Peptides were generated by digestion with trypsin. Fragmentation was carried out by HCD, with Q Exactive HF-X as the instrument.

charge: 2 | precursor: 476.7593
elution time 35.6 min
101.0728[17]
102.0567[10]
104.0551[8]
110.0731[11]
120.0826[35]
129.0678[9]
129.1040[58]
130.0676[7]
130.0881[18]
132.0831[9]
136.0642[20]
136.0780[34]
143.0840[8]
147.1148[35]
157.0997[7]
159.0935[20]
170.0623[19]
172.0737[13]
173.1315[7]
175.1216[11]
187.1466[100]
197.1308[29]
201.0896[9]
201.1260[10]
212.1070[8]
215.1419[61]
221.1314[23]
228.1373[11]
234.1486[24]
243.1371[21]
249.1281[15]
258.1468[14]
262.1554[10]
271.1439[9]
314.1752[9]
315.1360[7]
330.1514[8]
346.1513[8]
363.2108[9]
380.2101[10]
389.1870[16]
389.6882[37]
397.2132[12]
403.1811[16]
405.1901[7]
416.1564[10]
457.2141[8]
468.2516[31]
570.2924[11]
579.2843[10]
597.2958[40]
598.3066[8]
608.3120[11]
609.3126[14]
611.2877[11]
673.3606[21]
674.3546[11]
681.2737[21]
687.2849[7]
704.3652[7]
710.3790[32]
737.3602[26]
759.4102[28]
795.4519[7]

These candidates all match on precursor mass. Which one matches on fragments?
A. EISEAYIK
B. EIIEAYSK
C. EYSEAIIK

Option: B; peptide: EIIEAYSK. Matched b and y ions per candidate: 3 for A, 7 for B and 1 for C.

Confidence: secure
Ion assignments:
102.0567,a1
129.1040,y1-18
130.0881,y1-17
136.0780,imm(Y)
147.1148,y1
215.1419,a2
234.1486,y2
243.1371,b2
314.1752,internal IEA
397.2132,y3
468.2516,y4
579.2843,y5-18
597.2958,y5
710.3790,y6